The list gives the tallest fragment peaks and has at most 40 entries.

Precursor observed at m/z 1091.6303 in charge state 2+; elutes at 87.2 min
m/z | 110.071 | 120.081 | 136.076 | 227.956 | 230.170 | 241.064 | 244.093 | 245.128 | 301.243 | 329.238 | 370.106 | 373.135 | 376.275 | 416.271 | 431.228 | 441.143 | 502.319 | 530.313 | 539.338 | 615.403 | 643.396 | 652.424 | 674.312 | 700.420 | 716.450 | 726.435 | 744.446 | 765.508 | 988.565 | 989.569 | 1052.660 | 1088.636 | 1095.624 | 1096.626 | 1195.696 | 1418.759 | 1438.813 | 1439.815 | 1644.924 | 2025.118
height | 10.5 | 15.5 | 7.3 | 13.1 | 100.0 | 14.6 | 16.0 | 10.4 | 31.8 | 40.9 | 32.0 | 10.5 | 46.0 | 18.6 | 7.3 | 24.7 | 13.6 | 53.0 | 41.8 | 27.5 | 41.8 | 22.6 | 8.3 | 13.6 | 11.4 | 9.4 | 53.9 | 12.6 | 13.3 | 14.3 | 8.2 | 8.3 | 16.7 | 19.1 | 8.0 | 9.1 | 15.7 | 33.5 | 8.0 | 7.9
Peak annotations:
376.275  y_1
539.338  y_2
652.424  y_3
765.508  y_4
1095.624  y_7
1438.813  y_10
329.238  b_1
416.271  b_2
530.313  b_3
643.396  b_4
744.446  b_5
988.565  b_7
726.435  b_5-H2O
301.243  a_1
502.319  a_3
615.403  a_4
716.450  a_5
244.093  NE internal
245.128  PF internal
431.228  PFVS internal
674.312  PFVSNE internal
120.081  immonium F
136.076  immonium Y
230.170  whole tag
989.569  b_7 M+1
1096.626  y_7 M+1
Leading candidate: [TMT6plex]-VSNLTPFVSNELLYK[TMT6plex] [firm]
Molecular formula: C96[13C]8H166N20[15N]2O28 | Share of listed intensity explained: 77% | Measured neutral mass: 2181.246 Da | Order not fixed by the main ion series: P6-F7, S9-E11

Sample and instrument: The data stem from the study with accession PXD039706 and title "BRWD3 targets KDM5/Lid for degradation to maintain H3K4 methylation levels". Taxon: Drosophila melanogaster. Proteins were digested with trypsin. Instrument: Orbitrap Fusion (fragmentation by HCD).